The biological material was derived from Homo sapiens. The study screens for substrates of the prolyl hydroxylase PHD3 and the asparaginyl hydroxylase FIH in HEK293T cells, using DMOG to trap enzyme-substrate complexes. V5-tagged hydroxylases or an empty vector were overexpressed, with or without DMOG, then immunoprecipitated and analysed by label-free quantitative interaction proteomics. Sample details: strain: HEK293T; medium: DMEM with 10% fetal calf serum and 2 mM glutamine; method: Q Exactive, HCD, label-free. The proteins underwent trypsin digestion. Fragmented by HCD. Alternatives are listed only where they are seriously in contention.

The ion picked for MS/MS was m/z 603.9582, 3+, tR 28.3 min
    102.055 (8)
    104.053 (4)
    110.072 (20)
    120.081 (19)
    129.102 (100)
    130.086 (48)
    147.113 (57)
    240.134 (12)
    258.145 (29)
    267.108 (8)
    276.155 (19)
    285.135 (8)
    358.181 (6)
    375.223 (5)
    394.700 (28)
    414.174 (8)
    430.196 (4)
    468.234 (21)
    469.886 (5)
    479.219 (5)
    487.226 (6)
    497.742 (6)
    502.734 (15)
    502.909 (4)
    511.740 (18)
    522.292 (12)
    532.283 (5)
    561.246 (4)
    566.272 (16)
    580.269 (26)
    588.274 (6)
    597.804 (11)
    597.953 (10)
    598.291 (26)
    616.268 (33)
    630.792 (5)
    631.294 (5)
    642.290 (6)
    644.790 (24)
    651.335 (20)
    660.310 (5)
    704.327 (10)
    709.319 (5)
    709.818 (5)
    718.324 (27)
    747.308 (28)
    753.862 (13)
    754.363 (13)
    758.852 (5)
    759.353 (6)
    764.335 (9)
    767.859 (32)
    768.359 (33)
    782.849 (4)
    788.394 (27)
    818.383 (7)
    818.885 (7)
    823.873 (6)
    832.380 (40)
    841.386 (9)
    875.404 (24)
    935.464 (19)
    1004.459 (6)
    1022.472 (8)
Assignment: SNREEMKFHEFVEK (confidence 0.99)
Elemental formula: C79H120N22O25S; Precursor mass error: +0.7 ppm; Explained intensity: 83%; Bonds covered: 11 of 13; Protein's organism: Homo sapiens
Peak assignments: 147.113 y1, 276.155 y2, 375.223 y3, 522.292 y4, 651.335 y5, 788.394 y6, 394.700 y6^2, 935.464 y7, 468.234 y7^2, 532.283 y8^2, 597.804 y9^2, 358.181 b3, 487.226 b4, 616.268 b5, 747.308 b6, 875.404 b7, 1022.472 b8, 511.740 b8^2, 580.269 b9^2, 644.790 b10^2, 718.324 b11^2, 767.859 b12^2, 832.380 b13^2, 129.102 y1-H2O, 130.086 y1-NH3, 258.145 y2-H2O, 1004.459 b8-H2O, 502.734 b8-H2O^2, 709.319 b11-H2O^2, 709.818 b11-NH3^2, 758.852 b12-H2O^2, 759.353 b12-NH3^2, 823.873 b13-NH3^2, 588.274 a5, 597.953 p-H2O^3, 267.108 internal-HE, 285.135 internal-FH, 414.174 internal-FHE, 561.246 internal-FHEF, 102.055 imm. E, 104.053 imm. M, 110.072 imm. H, 120.081 imm. F, 768.359 b12^2 13C